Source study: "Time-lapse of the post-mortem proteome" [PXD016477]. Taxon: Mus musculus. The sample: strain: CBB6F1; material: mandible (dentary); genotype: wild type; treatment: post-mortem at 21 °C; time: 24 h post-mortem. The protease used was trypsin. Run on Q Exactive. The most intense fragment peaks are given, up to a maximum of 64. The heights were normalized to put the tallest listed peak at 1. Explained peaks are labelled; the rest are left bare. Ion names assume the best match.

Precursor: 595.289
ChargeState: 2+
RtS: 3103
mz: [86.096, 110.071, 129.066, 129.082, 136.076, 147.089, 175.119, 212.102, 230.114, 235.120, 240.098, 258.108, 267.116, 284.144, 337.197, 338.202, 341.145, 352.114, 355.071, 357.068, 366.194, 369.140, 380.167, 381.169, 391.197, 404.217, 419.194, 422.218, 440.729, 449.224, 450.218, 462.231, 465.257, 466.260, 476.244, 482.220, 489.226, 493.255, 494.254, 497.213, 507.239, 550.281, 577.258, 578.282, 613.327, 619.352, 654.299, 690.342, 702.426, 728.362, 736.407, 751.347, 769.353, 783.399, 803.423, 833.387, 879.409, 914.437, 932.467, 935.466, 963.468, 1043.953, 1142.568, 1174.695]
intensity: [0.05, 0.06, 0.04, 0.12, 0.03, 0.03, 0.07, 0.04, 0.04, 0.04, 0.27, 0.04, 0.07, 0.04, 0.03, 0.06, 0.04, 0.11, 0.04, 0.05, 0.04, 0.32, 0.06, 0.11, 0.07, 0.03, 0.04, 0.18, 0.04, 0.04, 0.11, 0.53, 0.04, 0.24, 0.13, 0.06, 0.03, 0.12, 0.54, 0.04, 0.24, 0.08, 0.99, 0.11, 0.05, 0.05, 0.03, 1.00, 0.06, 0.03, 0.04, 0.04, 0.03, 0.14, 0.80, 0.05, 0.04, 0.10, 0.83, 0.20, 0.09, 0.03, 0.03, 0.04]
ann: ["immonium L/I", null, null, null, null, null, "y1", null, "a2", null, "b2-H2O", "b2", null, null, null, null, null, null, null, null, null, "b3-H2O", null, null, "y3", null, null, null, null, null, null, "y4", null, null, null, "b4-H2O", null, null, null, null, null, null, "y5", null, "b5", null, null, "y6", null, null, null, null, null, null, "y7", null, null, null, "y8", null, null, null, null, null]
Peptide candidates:
#1 EQELLDASER - 99%
Modifications: none
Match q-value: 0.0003
Precursor neutral mass: 1188.563 Da